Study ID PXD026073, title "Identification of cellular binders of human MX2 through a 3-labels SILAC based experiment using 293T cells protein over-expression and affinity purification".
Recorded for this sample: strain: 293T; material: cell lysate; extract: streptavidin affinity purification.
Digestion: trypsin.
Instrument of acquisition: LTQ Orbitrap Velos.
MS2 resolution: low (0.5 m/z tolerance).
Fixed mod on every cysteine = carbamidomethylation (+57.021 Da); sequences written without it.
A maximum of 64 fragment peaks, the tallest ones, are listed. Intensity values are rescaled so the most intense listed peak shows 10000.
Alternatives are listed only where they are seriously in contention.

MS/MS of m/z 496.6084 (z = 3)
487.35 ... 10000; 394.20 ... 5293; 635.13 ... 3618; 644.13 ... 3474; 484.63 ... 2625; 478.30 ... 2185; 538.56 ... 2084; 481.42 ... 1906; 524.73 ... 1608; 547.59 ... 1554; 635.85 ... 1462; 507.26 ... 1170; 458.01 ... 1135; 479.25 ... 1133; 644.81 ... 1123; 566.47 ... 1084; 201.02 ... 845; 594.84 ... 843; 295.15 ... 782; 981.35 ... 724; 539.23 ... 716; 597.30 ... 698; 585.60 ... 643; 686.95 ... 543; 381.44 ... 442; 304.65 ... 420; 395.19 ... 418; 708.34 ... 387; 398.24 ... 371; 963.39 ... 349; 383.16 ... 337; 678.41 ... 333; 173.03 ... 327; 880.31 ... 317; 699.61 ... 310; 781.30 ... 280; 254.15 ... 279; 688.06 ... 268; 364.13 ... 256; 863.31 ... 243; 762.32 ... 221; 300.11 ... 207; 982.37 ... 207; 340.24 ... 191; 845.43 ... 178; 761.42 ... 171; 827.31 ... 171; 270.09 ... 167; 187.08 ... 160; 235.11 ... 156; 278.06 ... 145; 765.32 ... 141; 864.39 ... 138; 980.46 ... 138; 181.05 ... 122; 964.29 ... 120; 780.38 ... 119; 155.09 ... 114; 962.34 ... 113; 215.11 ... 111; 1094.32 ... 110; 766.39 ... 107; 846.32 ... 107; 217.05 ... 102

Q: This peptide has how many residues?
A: 13 amino acid residues.

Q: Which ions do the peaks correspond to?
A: a2 173.03, b2 201.02, y4²⁺ 254.15, y2 295.15, b3 300.11, y5²⁺ 304.65, b7²⁺ 383.16, y3 394.20, y3+i 395.19, y4 507.26, b10²⁺ 547.59, y10²⁺ 594.84, b11²⁺ 597.30, y11-NH3²⁺ or y11-H2O²⁺ 635.85, y11²⁺ 644.13, b6 708.34, y7-H2O 762.32, b7 765.32, y7 780.38, b8-NH3 863.31, b8-NH3+i 864.39, b8 880.31, b9-H2O 963.39, b9-H2O+i 964.29, b9 981.35, b9+i 982.37

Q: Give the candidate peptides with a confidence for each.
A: AEVK[+4.0251]FEGDTLVNR[+6.0201]
Probability: 0.99
Lower-ranked matches: none close

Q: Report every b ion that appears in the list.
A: b2, b3, b6, b7, b8, b9, b10 and b11.